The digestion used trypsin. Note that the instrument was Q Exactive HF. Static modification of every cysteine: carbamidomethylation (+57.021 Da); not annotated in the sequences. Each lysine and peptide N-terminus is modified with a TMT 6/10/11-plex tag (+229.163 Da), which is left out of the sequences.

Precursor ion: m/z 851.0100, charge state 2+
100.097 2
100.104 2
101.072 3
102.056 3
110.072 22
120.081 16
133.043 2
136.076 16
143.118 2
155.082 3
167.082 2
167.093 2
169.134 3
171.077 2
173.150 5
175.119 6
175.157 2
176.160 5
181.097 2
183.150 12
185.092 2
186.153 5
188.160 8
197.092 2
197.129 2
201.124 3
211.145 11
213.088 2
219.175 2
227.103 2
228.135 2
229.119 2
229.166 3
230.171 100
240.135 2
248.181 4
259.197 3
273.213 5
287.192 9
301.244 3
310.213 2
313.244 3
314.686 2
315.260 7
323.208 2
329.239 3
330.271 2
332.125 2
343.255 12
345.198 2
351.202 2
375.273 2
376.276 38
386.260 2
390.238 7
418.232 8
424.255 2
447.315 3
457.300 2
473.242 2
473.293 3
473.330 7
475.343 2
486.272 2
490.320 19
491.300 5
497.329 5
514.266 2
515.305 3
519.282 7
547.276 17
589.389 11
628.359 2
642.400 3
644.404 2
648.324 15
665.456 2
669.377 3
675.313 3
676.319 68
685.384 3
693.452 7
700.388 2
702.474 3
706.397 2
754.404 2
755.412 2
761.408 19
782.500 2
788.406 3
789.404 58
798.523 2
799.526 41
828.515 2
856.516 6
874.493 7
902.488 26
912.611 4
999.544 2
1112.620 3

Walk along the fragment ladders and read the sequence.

The neutral mass of the precursor (m/z 851.0100, 2+) is 1700.005 Da.

In the y series, reading runs from the C-terminus and begins at water plus a proton (19.018):
y1 376.276: +357.258 = K(+229.16)
y2 490.320: +114.044 = N
y3 589.389: +99.069 = V
y4 702.474: +113.085 = L/I
y5 799.526: +97.052 = P
y6 912.611: +113.085 = L/I
Gap between the last y ion and the whole peptide (MH+): 788.40 = a gap, not read here

b series, read from the N-terminus, starting from a proton (1.007):
b1 287.192: +286.185 = G with the terminal +229.16
b2 418.232: +131.040 = M
b3 547.276: +129.044 = E
b4 676.319: +129.043 = E
b5 789.404: +113.085 = L/I
b6 902.488: +113.084 = L/I
b7 999.544: +97.056 = P
b8 1112.620: +113.076 = L/I
Last b ion to MH+ minus water: 570.38 = a gap, not read here

The matching sequence is GMEELIPLVNK, which has a calculated mass of 1699.995 Da. Note that the steps do not separate L from I.

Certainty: 99%
Assignments:
| m/z | ion |
|---|---|
| 376.276 | y_1 |
| 490.320 | y_2 |
| 589.389 | y_3 |
| 702.474 | y_4 |
| 799.526 | y_5 |
| 912.611 | y_6 |
| 642.400 | y_9^2 |
| 287.192 | b_1 |
| 418.232 | b_2 |
| 547.276 | b_3 |
| 676.319 | b_4 |
| 789.404 | b_5 |
| 902.488 | b_6 |
| 999.544 | b_7 |
| 1112.620 | b_8 |
| 473.293 | y_2-NH3 |
| 782.500 | y_5-NH3 |
| 259.197 | a_1 |
| 390.238 | a_2 |
| 519.282 | a_3 |
| 648.324 | a_4 |
| 761.408 | a_5 |
| 874.493 | a_6 |
| 183.150 | int(IP-CO) |
| 211.145 | int(IP) |
| 310.213 | int(PLV) |
| 424.255 | int(PLVN) |
| 102.056 | E immonium |
| 230.171 | whole tag |